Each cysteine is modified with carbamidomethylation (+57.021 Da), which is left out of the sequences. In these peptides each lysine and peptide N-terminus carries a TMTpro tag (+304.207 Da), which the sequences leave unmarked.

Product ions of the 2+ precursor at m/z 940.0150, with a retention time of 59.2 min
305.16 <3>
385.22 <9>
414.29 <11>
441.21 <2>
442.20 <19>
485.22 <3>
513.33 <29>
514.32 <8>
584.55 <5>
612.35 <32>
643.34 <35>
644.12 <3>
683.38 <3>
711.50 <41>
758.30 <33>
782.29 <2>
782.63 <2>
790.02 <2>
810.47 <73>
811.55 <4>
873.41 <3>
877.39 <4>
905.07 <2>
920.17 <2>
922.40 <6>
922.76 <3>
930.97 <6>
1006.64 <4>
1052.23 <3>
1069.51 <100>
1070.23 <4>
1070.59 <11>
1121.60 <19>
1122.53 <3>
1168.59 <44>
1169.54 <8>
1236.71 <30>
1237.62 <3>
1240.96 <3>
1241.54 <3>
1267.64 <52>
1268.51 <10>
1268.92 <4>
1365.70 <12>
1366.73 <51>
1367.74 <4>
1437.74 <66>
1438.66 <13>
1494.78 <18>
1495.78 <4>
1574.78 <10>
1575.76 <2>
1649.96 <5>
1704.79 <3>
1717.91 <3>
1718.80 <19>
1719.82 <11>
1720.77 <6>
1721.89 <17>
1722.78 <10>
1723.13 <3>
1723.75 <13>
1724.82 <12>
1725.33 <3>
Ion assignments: 385.22 is y3+; 414.29 is a1+; 442.20 is b1+; 485.22 is a2+; 513.33 is b2+; 514.32 is y4+; 612.35 is b3+; 643.34 is y5+; 711.50 is b4+; 758.30 is y6+; 782.63 is a5+; 810.47 is b5+; 811.55 is b5+ 13C; 873.41 is y7+; 930.97 is p-H2O++; 1006.64 is b7+; 1069.51 is y9+; 1121.60 is b8+; 1122.53 is b8+ 13C; 1168.59 is y10+; 1169.54 is y10+ 13C; 1236.71 is b9+; 1237.62 is b9+ 13C; 1267.64 is y11+; 1268.51 is y11+ 13C; 1365.70 is b10+; 1366.73 is y12+; 1367.74 is y12+ 13C; 1437.74 is y13+; 1438.66 is y13+ 13C; 1494.78 is b11+; 1495.78 is b11+ 13C; 1574.78 is b12-NH3+; 1575.76 is b12-NH3+ 13C; 1704.79 is b13+
Proposed peptides:
1) HAVVVPVDDEEPLR	very strong, 99%
Modifications: only the fixed ones
Formula: C77[13C]7H136N20[15N]2O26
Calculated mass: 1878.0172 Da
Organism: Streptomyces formicae

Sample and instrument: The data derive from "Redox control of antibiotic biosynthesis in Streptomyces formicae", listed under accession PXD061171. Sample from Streptomyces formicae. Recorded for this sample: material: whole-cell biomass; medium: SFM agar; time: 5 days growth. Peptides were produced with trypsin as the protease. Spectra were recorded on Orbitrap Eclipse using CID fragmentation. The fragment scans are low resolution (about ±0.5 m/z).